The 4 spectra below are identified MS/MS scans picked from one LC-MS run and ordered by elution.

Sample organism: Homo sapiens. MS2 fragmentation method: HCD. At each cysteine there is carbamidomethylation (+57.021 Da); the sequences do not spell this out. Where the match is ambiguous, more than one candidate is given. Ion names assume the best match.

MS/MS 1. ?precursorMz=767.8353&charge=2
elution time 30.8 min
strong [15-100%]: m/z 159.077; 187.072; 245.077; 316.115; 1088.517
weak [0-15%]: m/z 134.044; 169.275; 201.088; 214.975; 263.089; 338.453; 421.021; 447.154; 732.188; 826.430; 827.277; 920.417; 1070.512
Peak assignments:
ion	m/z
y1	134.044
y2	263.089
y8	920.417
y10	1088.517
b2	187.072
b3	316.115
b4	447.154
y2-H2O	245.077
y10-H2O	1070.512
a2	159.077
internal AE	201.088
Putative IDs: {"DAEMPATEKDLAED": 0.90}
Modified residues: none | Taxon: Homo sapiens | Observed mass: 1533.656 Da

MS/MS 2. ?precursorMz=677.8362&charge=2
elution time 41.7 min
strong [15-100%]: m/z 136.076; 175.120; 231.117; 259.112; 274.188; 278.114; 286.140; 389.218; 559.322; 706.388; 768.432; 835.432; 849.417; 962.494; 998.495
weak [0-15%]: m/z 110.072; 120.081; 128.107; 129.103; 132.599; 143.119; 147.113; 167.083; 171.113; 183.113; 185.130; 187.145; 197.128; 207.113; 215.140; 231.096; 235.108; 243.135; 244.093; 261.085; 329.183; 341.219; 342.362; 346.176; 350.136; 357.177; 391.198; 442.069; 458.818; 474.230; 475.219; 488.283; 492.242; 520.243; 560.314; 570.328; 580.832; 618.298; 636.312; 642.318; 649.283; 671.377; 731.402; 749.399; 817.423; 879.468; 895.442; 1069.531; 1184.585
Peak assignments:
ion	m/z
y1	175.120
y2	274.188
y3	389.218
y4	488.283
y5	559.322
y6	706.388
y7	835.432
y8	998.495
y9	1069.531
b2	171.113
b3	286.140
b4	357.177
b5	520.243
b6	649.283
y7-H2O	817.423
a2	143.119
a4	329.183
a5	492.242
internal AY-CO	207.113
internal AY	235.108
internal GDA	244.093
internal DAY	350.136
F immonium	120.081
Y immonium	136.076
Putative IDs: {"LGDAYEFAVDVR": 0.99}
Modified residues: none | Taxon: Homo sapiens | Observed mass: 1353.658 Da

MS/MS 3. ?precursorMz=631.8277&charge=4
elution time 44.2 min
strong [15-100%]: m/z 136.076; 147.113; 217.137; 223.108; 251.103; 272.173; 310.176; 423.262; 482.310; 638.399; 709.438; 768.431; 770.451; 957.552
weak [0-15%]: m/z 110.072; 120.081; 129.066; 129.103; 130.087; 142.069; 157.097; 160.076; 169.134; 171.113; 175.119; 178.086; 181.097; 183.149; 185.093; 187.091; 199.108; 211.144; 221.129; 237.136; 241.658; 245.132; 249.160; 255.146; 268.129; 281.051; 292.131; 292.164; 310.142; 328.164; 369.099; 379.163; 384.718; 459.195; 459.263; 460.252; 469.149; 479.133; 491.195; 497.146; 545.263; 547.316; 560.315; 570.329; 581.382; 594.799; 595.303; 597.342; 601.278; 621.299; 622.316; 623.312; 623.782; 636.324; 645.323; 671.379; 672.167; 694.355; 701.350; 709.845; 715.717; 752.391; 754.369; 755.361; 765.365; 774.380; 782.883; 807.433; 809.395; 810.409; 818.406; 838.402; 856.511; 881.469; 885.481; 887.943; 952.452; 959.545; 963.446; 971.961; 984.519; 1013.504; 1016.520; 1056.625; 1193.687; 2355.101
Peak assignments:
ion	m/z
y1	175.119
y2	272.173
y4	482.310
y4++	241.658
y5	581.382
y6	638.399
y7	709.438
y8	856.511
y9	957.552
y10	1056.625
y11	1193.687
y11++	597.342
y20+++	715.717
b2	251.103
b3	379.163
b18++	971.961
y2-NH3	255.146
b4-NH3	459.195
b18-NH3++	963.446
a2	223.108
internal AG	129.066
internal GV-CO	129.103
internal GV	157.097
internal PT-CO	171.113
internal PT-H2O	181.097
internal PI-CO	183.149
internal PT	199.108
internal PI	211.144
internal VH	237.136
internal YQ	292.131
H immonium	110.072
F immonium	120.081
Y immonium	136.076
Putative IDs: {"SYQPTMEGVHTVHVTFAGVPIPR selected as M+1": 0.90}
Modified residues: none | Taxon: Homo sapiens | Observed mass: 2523.282 Da (M+1 peak)

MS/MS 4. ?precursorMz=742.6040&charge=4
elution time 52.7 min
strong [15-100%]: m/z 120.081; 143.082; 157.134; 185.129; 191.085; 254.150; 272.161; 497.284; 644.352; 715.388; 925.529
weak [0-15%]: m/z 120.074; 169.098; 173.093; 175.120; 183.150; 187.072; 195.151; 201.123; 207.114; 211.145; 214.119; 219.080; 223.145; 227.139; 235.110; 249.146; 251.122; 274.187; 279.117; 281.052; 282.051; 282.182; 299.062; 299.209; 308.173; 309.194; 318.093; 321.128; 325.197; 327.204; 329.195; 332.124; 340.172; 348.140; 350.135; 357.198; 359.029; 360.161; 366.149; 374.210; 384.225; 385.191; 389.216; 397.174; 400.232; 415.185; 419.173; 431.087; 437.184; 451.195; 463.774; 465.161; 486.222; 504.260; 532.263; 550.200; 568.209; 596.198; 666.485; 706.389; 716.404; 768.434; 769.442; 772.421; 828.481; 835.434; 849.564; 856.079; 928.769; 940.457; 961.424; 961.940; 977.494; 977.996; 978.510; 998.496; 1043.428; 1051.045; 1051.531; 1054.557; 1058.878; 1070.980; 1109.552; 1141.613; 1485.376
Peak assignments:
ion	m/z
y2	173.093
y3	329.195
y4	400.232
y5	497.284
y5++	249.146
y6	644.352
y7	715.388
y8	828.481
y9	925.529
y11	1141.613
y18++	977.494
b2	185.129
b3	272.161
b3-H2O	254.150
b4-H2O	385.191
b5-H2O	532.263
a2	157.134
internal PA	169.098
internal PL-CO	183.150
internal SM-CO	191.085
internal LS	201.123
internal FS-CO	207.114
internal PL	211.145
internal SM	219.080
internal FS	235.110
internal MF-CO	251.122
internal MF	279.117
internal PLA	282.182
internal SDD	318.093
internal PAR	325.197
internal FSD-H2O	332.124
internal SMF-H2O	348.140
internal FSD	350.135
internal SMF	366.149
internal PHSE	451.195
internal FSDD	465.161
F immonium	120.081
y18++ iso1	977.996
Putative IDs: {"ALSMFSDDFGSFMRPHSEPLAFPARPG": 0.99}
Modified residues: none | Taxon: Homo sapiens | Observed mass: 2966.387 Da